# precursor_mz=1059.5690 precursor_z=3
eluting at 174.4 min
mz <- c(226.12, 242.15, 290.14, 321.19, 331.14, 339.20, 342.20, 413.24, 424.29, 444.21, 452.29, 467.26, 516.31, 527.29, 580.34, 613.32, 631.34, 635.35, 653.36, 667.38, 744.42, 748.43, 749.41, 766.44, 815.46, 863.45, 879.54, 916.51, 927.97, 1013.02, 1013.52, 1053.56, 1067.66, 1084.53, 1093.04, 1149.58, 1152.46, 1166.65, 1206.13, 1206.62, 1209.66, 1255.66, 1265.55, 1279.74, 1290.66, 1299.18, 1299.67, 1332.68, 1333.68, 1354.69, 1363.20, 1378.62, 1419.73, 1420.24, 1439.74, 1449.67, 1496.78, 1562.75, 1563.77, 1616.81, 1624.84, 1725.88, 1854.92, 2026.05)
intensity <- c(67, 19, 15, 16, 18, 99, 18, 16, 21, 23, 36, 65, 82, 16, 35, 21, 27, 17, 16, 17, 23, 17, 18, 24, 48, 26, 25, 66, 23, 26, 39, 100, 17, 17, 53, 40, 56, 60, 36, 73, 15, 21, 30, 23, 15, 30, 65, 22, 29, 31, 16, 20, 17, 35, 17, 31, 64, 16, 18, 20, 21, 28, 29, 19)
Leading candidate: LPQLQSVLLC[Carbamidomethyl]GIETQGC[Carbamidomethyl]ILHTALDLLDR - 99%
PTMs: carbamidomethylation on C10 and carbamidomethylation on C17 | Calculated monoisotopic mass: 3175.6733 Da | Precursor mass error: +3.7 ppm | Backbone bonds with an ion: 23 of 27 | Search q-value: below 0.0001 | From protein: Isochorismatase domain-containing protein 2B (Isoc2b, Q9DCC7) | Residues: 98-125 | Organism: Mus musculus | Neutral mass: 3175.685 Da
Assigned peaks:
mz,ion
1053.56,y9
339.20,b3
516.31,y4
1206.62,y21²⁺ isotope
226.12,PQ internal
916.51,y8
1299.67,y23²⁺ isotope
467.26,PQLQ internal
1496.78,y13
1166.65,y10
1093.04,y19²⁺
815.46,y7
1149.58,y20²⁺
1013.52,y18²⁺ isotope
1206.13,y21²⁺
452.29,b4
1420.24,y25²⁺ isotope
580.34,b5
1354.69,y24-NH3²⁺
1299.18,y23²⁺
1854.92,y16
1725.88,y15
631.34,y5
863.45,y15²⁺
1013.02,y18²⁺
766.44,b7
1279.74,y11
744.42,y6
927.97,y16²⁺
1255.66,y22²⁺
1624.84,y14
424.29,a4
242.15,QL internal
749.41,b7-NH3
331.14,LC[Carbamidomethyl]G internal
342.20,LDL internal
1084.53,y19-NH3²⁺
1419.73,y25²⁺
1439.74,y12
748.43,b7-H2O
667.38,b6
413.24,ALDL internal
1363.20,y24²⁺
527.29,y9²⁺
653.36,PQLQSV internal
321.19,b3-H2O
290.14,y2
1290.66,y23-NH3²⁺
1209.66,b11

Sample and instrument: Taxon: Mus musculus. The sample: genotype: wild type. Digestion enzyme: trypsin. Recorded with HCD fragmentation (instrument: Q Exactive Plus).